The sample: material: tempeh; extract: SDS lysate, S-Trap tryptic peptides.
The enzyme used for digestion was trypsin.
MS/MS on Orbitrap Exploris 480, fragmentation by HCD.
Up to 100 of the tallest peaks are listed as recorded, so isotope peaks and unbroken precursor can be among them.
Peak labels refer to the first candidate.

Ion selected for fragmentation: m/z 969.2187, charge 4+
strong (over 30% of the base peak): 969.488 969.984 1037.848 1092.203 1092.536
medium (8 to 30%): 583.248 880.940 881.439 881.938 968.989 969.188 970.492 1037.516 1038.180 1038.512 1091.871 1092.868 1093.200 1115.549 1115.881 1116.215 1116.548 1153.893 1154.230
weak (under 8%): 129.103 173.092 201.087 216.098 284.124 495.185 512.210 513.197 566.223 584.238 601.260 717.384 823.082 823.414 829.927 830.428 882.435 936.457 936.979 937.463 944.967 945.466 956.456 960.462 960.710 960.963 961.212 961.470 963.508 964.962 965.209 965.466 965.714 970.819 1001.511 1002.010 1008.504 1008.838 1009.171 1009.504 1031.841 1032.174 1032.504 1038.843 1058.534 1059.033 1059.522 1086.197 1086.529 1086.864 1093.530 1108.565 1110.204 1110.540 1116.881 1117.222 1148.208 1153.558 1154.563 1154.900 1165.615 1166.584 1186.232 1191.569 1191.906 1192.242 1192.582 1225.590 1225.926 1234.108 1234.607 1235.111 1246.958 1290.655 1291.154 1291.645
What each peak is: y14^2 at 717.38 | y17^2 +PDD at 880.94 | y18^2 +Q at 944.97 | y19^2 +I at 1001.51 | y20^2 +N at 1058.53 | y23^2 +HDV at 1234.11 | y23^3 at 823.08 | y24^2 +I at 1290.66 | y28^3 at 1008.50 | y29^3 +S at 1037.52 | y30^3 +Y at 1091.87 | y31^3 +A at 1115.55 | y32^3 +N at 1153.56 | y33^3 +N at 1191.57 | b2 +EA at 201.09 | b6 at 601.26 | y1-18 at 129.10 | y18-17^2 at 936.46 | y23-17^2 at 1225.59 | b3-18 at 284.12 | b5-18 at 512.21 | b5-17 at 513.20 | b6-18 at 583.25 | b6-17 at 584.24 | a2 at 173.09 | precursor-17^4 at 964.96 | int TN at 216.10 | y23^3 isotope at 823.41 | y17^2 isotope at 881.44 | y17^2 2nd isotope at 881.94 | y17^2 3rd isotope at 882.44 | y18^2 isotope at 945.47 | precursor-17^4 isotope at 965.21 | precursor-17^4 2nd isotope at 965.47 | precursor-17^4 3rd isotope at 965.71 | y19^2 isotope at 1002.01 | y28^3 isotope at 1008.84 | y28^3 2nd isotope at 1009.17 | y28^3 3rd isotope at 1009.50 | y29^3 isotope at 1037.85 | y29^3 2nd isotope at 1038.18 | y29^3 3rd isotope at 1038.51 | y20^2 isotope at 1059.03 | y30^3 isotope at 1092.20 | y30^3 2nd isotope at 1092.54 | y30^3 3rd isotope at 1092.87 | y31^3 isotope at 1115.88 | y31^3 2nd isotope at 1116.22 | y31^3 3rd isotope at 1116.55 | y32^3 isotope at 1153.89 | y32^3 2nd isotope at 1154.23 | y32^3 3rd isotope at 1154.56 | y33^3 isotope at 1191.91 | y33^3 2nd isotope at 1192.24 | y33^3 3rd isotope at 1192.58 | y23^2 isotope at 1234.61 | y23^2 2nd isotope at 1235.11 | y24^2 isotope at 1291.15 | y24^2 2nd isotope at 1291.65
First choice: EATNNAYSNTEVIHDVNIQPDDVSATGEVRDISATK
Probability correct: 0.99
Modified residues: none
Chemical formula: C161H257N47O64
Calculated monoisotopic mass: 3872.8300 Da
Precursor mass error: +4.0 ppm
Share of listed intensity explained: 61%
Observed mass: 3872.846 Da
Stretches of unproven order: E1-A2, N9-V12, H14-V16, P20-D22, V23-K36